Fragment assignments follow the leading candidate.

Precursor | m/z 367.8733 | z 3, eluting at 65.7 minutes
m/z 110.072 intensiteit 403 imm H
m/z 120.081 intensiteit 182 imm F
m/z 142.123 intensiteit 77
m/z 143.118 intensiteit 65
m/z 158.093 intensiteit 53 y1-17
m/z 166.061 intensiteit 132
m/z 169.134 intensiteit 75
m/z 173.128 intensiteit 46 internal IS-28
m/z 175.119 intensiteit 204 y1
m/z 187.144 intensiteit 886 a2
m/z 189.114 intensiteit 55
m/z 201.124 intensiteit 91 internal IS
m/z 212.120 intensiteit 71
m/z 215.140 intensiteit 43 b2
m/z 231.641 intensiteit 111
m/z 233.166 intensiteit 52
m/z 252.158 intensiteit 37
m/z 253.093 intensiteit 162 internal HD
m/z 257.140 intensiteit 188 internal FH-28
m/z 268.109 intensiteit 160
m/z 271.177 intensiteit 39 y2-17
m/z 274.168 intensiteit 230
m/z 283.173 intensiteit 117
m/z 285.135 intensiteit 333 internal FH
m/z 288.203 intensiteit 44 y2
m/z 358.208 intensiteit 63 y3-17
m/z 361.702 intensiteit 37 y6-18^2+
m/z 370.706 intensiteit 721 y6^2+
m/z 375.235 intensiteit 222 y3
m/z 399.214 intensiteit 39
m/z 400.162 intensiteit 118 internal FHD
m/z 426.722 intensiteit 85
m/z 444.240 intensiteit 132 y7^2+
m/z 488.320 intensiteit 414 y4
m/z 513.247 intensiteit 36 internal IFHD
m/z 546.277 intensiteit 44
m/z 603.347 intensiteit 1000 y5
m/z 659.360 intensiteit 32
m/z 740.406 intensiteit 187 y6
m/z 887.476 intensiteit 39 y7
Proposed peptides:
  TIFHDISLR, near certain, 99%
Modified residues: none
Molecular formula: C50H80N14O14
Calculated mass: 1100.5978 Da
Cleavages seen: 7 of 8
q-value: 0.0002
Source protein: Small ribosomal subunit protein uS5m (MRPS5, P82675)
Residues: 289-297
Organism: Homo sapiens
Measured neutral mass: 1100.598 Da

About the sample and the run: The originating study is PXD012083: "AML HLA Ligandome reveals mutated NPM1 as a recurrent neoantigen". Biological source: Homo sapiens. Sample preparation did not include digestion with a protease. Peptides were fragmented with HCD.